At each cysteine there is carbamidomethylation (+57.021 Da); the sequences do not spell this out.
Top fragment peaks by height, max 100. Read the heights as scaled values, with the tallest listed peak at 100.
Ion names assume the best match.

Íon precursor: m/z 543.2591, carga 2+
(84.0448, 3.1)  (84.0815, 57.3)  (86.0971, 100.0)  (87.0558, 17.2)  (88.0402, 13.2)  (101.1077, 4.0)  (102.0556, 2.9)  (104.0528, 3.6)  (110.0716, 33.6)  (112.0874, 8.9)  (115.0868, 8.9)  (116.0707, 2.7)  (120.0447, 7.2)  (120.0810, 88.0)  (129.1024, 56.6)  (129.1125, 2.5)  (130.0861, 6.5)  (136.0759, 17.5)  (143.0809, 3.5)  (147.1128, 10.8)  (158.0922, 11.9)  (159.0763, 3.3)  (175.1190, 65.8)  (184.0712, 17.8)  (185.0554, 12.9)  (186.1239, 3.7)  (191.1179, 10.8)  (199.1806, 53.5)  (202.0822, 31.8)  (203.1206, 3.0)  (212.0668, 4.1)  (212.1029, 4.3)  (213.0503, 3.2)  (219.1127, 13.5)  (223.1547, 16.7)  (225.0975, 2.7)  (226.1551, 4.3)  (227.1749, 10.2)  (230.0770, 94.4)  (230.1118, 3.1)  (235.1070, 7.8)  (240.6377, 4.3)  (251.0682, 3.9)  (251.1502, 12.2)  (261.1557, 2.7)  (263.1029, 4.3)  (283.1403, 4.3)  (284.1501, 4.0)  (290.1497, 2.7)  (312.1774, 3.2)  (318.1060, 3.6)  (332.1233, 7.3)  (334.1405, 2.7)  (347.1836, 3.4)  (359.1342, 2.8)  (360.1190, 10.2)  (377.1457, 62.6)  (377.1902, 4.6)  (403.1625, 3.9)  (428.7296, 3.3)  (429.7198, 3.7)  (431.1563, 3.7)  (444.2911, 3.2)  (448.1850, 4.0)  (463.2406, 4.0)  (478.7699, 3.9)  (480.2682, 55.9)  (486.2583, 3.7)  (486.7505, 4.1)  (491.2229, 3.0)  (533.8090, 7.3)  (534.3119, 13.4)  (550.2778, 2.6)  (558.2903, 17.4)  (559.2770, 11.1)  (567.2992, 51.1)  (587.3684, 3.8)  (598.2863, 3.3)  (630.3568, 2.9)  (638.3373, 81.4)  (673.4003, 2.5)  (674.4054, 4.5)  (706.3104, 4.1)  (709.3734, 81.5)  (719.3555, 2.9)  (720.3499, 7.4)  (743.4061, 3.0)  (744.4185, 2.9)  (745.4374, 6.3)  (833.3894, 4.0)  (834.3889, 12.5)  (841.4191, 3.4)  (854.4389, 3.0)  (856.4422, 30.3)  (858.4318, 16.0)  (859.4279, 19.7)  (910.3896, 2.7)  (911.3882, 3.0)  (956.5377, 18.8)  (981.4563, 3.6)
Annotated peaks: 175.1190 [y1], 312.1774 [y2], 480.2682 [y4], 567.2992 [y5], 284.1501 [y5++], 638.3373 [y6], 709.3734 [y7], 856.4422 [y8], 428.7296 [y8++], 230.0770 [b2], 377.1457 [b3], 448.1850 [b4], 158.0922 [y1-NH3], 463.2406 [y4-NH3], 550.2778 [y5-NH3], 212.0668 [b2-H2O], 213.0503 [b2-NH3], 359.1342 [b3-H2O], 360.1190 [b3-NH3], 431.1563 [b4-NH3], 87.0558 [a1], 202.0822 [a2], 115.0868 [int. AA-CO], 143.0809 [int. AA], 159.0763 [int. AS], 191.1179 [int. FA-CO], 212.1029 [int. AAS-H2O], 219.1127 [int. FA], 230.1118 [int. AAS], 235.1070 [int. DF-CO], 263.1029 [int. DF], 290.1497 [int. FAA], 334.1405 [int. DFA], 88.0402 [imm D], 110.0716 [imm H], 112.0874 [imm R-NH3], 120.0810 [imm F], 129.1125 [imm R]
Best candidate: NDFAASPAHR (confident, 99%)
PTMs: none; Backbone bonds with an ion: 7 of 9; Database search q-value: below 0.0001; Taxon: Myxococcus xanthus; Observed mass: 1084.504 Da

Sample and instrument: Sample organism: Myxococcus xanthus DK 1622. Experimental condition: strain: DK1622 derivative. Proteolytic enzyme: trypsin. Instrument used: Q Exactive.